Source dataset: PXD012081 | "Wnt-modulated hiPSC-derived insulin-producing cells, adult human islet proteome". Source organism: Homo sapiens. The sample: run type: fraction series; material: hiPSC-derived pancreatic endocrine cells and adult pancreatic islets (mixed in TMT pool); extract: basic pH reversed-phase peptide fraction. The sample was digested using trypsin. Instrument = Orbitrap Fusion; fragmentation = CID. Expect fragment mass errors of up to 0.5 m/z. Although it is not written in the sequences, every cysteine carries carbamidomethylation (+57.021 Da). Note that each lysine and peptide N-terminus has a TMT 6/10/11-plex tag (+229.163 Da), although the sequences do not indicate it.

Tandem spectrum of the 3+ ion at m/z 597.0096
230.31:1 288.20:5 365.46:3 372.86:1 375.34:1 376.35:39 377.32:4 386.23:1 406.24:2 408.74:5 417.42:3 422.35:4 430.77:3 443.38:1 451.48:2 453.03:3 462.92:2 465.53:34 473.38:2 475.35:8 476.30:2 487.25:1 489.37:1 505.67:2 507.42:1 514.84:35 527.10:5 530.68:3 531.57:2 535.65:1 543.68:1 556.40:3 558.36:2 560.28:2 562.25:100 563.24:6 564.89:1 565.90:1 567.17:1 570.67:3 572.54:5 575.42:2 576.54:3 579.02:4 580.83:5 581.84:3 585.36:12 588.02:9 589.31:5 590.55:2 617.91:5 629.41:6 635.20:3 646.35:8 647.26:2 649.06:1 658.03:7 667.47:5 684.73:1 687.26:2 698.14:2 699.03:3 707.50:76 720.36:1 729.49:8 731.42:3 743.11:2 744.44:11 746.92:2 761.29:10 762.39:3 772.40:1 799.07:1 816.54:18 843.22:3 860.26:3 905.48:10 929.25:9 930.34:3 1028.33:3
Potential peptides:
#1 RLDEWVDKNR (very likely, 90%)
Molecular formula: C73[13C]8H131N21[15N]2O22; Precursor error: +1.2 ppm; Explained intensity: 22%; Cleavages seen: 4 of 9; Residues whose order the peaks leave open: R1-D3, E4-W5, K8-R10
Matched peaks:
- 646.35: y3
- 761.29: y4
- 860.26: y5
- 588.02: y7++
- 929.25: b5
- 465.53: b5++
- 514.84: b6++
- 744.44: y4-NH3
- 647.26: y3 iso1
- 762.39: y4 iso1
- 930.34: b5 iso1